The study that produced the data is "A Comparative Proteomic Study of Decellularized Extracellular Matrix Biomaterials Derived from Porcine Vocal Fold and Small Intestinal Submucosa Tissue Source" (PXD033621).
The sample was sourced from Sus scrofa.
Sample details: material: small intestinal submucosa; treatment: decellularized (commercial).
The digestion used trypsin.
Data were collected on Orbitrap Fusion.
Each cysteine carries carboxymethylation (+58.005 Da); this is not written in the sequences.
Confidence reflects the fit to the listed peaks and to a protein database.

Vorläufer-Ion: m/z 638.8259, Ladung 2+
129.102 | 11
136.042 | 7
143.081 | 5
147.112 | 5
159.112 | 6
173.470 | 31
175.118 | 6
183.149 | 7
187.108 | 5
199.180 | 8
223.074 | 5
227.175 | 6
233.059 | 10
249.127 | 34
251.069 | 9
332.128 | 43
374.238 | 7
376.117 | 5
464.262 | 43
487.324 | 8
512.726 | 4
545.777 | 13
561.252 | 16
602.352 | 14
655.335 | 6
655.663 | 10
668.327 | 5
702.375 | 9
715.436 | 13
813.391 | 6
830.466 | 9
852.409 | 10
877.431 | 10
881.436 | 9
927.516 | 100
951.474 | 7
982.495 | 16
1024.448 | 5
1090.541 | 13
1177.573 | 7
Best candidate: VSM[+31.9898]PDIDLNLK
Confidence: probable
PTMs: dioxidation on M3 | Chemical formula: C54H93N13O20S | Precursor mass error: -0.6 ppm | Bond coverage: 9 of 10 | Precursor neutral mass: 1275.637 Da
Ion assignments: {"147.112": "y1", "374.238": "y3", "487.324": "y4", "602.352": "y5", "715.436": "y6", "830.466": "y7", "927.516": "y8", "464.262": "y8 2+", "1090.541": "y9", "545.777": "y9 2+", "1177.573": "y10", "187.108": "b2", "129.102": "y1-H2O", "332.128": "b3-H2O", "159.112": "a2", "223.074": "int(SM[+31.9898]-CO)", "233.059": "int(SM[+31.9898]-H2O)", "251.069": "int(SM[+31.9898])", "376.117": "int(M[+31.9898]PD)", "668.327": "int(PDIDLN)"}